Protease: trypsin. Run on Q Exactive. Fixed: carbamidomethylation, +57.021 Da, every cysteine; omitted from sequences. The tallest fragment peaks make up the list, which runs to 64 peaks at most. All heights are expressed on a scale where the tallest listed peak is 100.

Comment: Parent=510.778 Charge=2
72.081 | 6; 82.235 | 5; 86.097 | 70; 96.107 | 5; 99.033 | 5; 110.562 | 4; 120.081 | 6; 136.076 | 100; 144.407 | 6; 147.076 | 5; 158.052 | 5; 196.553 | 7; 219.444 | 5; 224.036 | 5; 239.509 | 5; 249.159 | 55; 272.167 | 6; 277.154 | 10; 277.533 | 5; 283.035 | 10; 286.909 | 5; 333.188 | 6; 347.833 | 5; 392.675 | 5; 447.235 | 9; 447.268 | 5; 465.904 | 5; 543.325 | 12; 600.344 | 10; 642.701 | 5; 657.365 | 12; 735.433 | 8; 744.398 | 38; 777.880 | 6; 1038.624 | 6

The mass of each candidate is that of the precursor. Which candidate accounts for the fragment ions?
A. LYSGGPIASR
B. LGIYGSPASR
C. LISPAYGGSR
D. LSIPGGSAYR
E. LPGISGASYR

Chosen: A (LYSGGPIASR).

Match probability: 0.99
Labelled peaks: 86.097 imm L/I; 136.076 imm Y; 249.159 a2; 272.167 y5²⁺; 277.154 b2; 333.188 y3; 543.325 y5; 600.344 y6; 657.365 y7; 744.398 y8